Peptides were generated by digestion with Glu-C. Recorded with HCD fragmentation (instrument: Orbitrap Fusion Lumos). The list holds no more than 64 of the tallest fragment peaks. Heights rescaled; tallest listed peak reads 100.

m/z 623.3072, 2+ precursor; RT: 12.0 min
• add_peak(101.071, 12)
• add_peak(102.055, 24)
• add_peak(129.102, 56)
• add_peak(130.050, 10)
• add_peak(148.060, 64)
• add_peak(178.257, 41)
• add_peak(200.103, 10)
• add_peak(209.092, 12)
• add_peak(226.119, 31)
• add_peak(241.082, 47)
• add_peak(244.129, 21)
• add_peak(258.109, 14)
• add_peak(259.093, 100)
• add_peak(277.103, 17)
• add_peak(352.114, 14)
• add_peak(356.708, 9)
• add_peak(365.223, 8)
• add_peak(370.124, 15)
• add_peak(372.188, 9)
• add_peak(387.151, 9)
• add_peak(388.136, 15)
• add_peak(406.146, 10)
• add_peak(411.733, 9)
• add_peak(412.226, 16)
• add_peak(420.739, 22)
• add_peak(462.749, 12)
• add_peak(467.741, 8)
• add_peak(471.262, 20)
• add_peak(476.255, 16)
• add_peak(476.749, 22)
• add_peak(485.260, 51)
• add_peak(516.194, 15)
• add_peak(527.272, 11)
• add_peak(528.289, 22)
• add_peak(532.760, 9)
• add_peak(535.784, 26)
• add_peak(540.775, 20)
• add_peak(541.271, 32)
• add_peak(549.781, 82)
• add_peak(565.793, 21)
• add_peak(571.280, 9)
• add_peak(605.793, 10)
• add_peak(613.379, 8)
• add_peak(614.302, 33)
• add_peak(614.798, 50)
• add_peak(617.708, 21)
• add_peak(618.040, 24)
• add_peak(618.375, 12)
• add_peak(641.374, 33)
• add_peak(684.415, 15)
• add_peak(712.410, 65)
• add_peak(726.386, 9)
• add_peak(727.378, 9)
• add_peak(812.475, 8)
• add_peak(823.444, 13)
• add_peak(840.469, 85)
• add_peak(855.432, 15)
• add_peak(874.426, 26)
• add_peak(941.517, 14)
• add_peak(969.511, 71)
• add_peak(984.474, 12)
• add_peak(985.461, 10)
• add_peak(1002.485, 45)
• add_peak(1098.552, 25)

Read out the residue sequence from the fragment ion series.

The neutral mass of the precursor (m/z 623.3072, 2+) is 1244.600 Da.

Reading the y ions from the C-terminus, with water plus a proton (19.018) as the start:
y1 148.060: +129.042 = E
y2 277.103: +129.043 = E
y3 406.146: +129.043 = E
y(n) 874.426: +468.280 = a gap, not read here
y(n) 1002.485: +128.059 = Q
What remains between the final y ion and the whole peptide (MH+)? 243.12 = tentatively D + K, or R + S, order unknown

b series, read from the N-terminus, starting from a proton (1.007):
b2 244.129: +243.122 = tentatively D + K, or R + S, order unknown
b3 372.188: +128.059 = Q
b4 528.289: +156.101 = R
b5 641.374: +113.085 = L/I
b6 712.410: +71.036 = A
b7 840.469: +128.059 = Q
b8 969.511: +129.042 = E
b9 1098.552: +129.041 = E
From the last b ion up to MH+ less water: 129.04 = E

That gives {243.122}QRLAQEEE; these steps do not settle the rest. Read L as L or I.

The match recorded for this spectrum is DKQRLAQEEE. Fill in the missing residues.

DK weighs 243.122, for the gap of 243.122.
The whole peptide comes to 1244.600 Da, against 1244.600 measured.

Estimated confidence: 99%
Peak annotations:
mz,ion
101.071,immonium Q
102.055,immonium E
130.050,y(1)-H2O
148.060,y(1)
200.103,internal-AQ
226.119,b(2)-H2O
244.129,b(2)
258.109,internal-QE
259.093,y(2)-H2O
277.103,y(2)
356.708,b(6)^2
372.188,b(3)
387.151,internal-QEE
388.136,y(3)-H2O
406.146,y(3)
411.733,b(7)-H2O^2
412.226,b(7)-NH3^2
420.739,b(7)^2
476.255,b(8)-H2O^2
476.749,b(8)-NH3^2
485.260,b(8)^2
516.194,y(4)-H2O
528.289,b(4)
540.775,b(9)-H2O^2
541.271,b(9)-NH3^2
549.781,b(9)^2
565.793,y(9)^2
613.379,a(5)
614.302,parent-H2O^2
614.798,parent-NH3^2
641.374,b(5)
684.415,a(6)
712.410,b(6)
812.475,a(7)
823.444,b(7)-NH3
840.469,b(7)
874.426,y(7)
941.517,a(8)
969.511,b(8)
984.474,y(8)-H2O
985.461,y(8)-NH3
1002.485,y(8)
1098.552,b(9)